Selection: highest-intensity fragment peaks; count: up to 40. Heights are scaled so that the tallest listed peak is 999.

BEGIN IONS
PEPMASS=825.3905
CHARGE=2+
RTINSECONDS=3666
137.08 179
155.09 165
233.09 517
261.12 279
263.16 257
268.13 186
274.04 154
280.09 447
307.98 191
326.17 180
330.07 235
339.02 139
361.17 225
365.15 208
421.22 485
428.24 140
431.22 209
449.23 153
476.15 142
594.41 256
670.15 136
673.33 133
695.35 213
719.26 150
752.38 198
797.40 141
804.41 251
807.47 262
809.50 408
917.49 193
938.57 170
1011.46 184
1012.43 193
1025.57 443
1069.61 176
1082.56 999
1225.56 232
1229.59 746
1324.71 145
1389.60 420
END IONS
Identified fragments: y1 (155.09); y2 (268.13); y3 (431.22); y4 (594.41); y5 (695.35); y6 (752.38); y7 (809.50); y8 (938.57); y9 (1025.57); y10 (1082.56); y11 (1229.59); y12 (1389.60); b2 (261.12); b3 (421.22); y1-18 (137.08); a2 (233.09)
Possible identities: {"FLC(+57.02)FGSEGGTYYIK(+8.01)": "99%"}
Elemental formula: C71[13C]6H108N14[15N]2O22S | Calculated monoisotopic mass: 1648.7687 Da | Error: -1.4 ppm | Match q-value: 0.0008 | From protein: RNA-binding protein RO60 (RO60, P10155) | Precursor neutral mass: 1648.766 Da | Residues the ladder does not order: F1-L2

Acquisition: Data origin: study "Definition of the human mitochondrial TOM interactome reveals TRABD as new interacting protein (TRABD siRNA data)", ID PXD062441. Taxonomy: Homo sapiens. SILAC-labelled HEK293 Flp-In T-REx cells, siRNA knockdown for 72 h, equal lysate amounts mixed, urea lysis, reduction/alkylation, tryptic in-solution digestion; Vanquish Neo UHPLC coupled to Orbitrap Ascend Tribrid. Sample conditions: strain: HEK293 Flp-In T-REx; material: whole cell lysate; medium: SILAC DMEM high glucose with 10% dialyzed FBS; time: 72 h after siRNA transfection; silac mix: TRABD siRNA versus non-targeting siRNA. Protease used: trypsin. For these measurements the instrument was Orbitrap Ascend and fragmentation was done by HCD. Fragment m/z values are accurate only to about 0.5.